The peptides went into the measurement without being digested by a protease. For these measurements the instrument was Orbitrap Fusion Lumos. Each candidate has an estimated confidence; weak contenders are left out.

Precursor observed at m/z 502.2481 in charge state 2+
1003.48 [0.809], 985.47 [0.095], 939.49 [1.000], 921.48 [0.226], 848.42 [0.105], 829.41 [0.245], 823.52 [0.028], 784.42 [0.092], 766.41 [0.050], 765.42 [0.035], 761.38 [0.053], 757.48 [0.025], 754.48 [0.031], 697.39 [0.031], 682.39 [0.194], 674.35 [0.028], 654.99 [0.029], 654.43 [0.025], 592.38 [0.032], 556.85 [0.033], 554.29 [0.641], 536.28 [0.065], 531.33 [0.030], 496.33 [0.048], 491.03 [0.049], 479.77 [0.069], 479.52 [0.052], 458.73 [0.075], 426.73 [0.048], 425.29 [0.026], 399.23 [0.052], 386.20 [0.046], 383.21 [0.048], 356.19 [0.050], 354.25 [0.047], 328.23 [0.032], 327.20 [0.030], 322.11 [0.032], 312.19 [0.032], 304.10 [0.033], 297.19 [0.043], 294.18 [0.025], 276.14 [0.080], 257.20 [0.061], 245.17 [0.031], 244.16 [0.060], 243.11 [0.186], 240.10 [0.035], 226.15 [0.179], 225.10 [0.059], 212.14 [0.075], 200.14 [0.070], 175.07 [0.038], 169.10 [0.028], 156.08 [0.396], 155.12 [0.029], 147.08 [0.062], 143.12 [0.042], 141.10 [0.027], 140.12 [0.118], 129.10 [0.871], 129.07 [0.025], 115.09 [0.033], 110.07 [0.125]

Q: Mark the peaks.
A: 156.08: y1 | 243.11: y2 | 356.19: y3 | 554.29: y5 | 682.39: y6 | 829.41: y7 | 458.73: y8 2+ | 175.07: b2 | 322.11: b3 | 761.38: b7 | 848.42: b8 | 225.10: y2-H2O | 536.28: y5-H2O | 765.42: y7-CH4SO | 426.73: y8-CH4SO 2+ | 304.10: b3-H2O | 386.20: b4-CH4SO | 697.39: b7-CH4SO | 784.42: b8-CH4SO | 147.08: a2 | 1003.48: prec | 294.18: PTL-H2O internal | 312.19: PTL internal | 327.20: KPT internal | 399.23: PTLS internal | 110.07: immonium H

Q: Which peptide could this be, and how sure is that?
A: SSM(ox)KPTLSH
Conf.: high, 99%
Alternative assignments: n/a

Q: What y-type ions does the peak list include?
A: y1, y2, y3, y5, y6, y7 and y8.

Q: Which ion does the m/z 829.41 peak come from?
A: The identity of the m/z 829.41 peak is y7: the last 7 residues (MKPTLSH), charge 1+.

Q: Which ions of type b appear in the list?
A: b2, b3, b7 and b8.

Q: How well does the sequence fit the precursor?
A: m/z calculated: 502.2475. Resulting error: +1.2 ppm.